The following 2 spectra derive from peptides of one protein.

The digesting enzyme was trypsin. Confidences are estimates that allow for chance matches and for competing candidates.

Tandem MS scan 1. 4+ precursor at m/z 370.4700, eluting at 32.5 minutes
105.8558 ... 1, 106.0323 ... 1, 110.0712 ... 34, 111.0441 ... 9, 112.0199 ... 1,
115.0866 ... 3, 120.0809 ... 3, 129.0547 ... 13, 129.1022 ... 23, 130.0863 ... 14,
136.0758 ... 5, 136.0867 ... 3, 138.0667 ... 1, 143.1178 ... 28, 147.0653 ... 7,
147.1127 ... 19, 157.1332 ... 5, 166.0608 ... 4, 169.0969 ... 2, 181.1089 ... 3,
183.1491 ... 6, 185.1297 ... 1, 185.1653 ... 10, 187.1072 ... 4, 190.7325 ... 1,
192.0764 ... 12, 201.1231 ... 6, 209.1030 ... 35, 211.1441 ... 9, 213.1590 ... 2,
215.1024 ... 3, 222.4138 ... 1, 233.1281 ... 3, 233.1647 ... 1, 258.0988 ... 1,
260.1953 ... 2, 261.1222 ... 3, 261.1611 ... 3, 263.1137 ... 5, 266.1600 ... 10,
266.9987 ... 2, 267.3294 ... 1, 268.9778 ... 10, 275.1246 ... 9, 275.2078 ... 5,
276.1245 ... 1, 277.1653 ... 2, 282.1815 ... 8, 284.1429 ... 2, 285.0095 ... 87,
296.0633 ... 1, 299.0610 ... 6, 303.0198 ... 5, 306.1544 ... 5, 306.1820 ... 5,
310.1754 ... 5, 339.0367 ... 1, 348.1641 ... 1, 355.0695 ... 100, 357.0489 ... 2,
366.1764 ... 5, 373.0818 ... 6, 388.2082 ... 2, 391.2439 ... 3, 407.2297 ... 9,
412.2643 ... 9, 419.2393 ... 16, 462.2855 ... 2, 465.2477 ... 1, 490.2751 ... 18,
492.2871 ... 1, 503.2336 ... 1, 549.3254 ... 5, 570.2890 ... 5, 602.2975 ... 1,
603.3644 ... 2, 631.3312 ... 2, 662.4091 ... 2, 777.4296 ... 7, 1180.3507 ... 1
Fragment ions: 147.1127 y1 +K | 275.2078 y2 +K | 412.2643 y3 +H | 549.3254 y4 +H | 662.4091 y5 +L | 777.4296 y6 +D | 209.1030 b2 +AH | 306.1544 b3 +P | 419.2393 b4 +L | 490.2751 b5 +A | 603.3644 b6 +L | 129.1022 y1-H2O | 130.0863 y1-NH3 | 181.1089 a2 | 391.2439 a4 | 462.2855 a5 | 282.1815 int(PLA) | 366.1764 int(DLH) | 388.2082 int(LHH) | 465.2477 int(VDLH) | 503.2336 int(DLHH) | 110.0712 imm H
Ranking:
1. AHPLALVDLHHKK | 99%

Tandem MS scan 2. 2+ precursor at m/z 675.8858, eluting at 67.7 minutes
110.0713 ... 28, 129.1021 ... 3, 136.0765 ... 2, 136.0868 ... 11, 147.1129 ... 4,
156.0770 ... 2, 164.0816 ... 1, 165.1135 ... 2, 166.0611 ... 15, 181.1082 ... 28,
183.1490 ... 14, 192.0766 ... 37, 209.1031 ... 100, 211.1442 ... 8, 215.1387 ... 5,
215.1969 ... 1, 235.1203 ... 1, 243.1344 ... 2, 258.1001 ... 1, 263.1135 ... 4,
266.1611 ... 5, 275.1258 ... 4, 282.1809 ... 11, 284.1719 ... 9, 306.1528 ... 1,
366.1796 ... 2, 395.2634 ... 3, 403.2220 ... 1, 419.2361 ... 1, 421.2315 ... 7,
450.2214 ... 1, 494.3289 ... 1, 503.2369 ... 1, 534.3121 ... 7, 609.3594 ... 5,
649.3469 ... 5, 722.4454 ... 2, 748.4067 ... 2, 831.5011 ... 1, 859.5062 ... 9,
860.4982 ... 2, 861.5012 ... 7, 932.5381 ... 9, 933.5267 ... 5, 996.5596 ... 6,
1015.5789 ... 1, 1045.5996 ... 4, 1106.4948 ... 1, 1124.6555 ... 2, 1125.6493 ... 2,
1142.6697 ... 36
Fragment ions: 147.1129 y1 +K | 284.1719 y2 +H | 421.2315 y3 +H | 534.3121 y4 +L | 649.3469 y5 +D | 748.4067 y6 +V | 861.5012 y7 +L | 932.5381 y8 +A | 1045.5996 y9 +L | 1142.6697 y10 +P | 209.1031 b2 +AH | 306.1528 b3 +P | 419.2361 b4 +L | 129.1021 y1-H2O | 266.1611 y2-H2O | 403.2220 y3-H2O | 1124.6555 y10-H2O | 1125.6493 y10-NH3 | 181.1082 a2 | 183.1490 int(PL-CO) | 211.1442 int(PL) | 235.1203 int(HP) | 275.1258 int(HH) | 282.1809 int(PLA) | 366.1796 int(DLH) | 395.2634 int(PLAL) | 503.2369 int(DLHH) | 609.3594 int(PLALVD) | 110.0713 imm H
Ranking:
1. AHPLALVDLHHK | 99%

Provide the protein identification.
Phosphoenolpyruvate synthase (ppsA, P56070, Helicobacter pylori).

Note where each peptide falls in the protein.
AHPLALVDLHHK (531-542), AHPLALVDLHHKK (531-543).

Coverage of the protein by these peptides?
Residue count: 13 covered of 812 total (2%).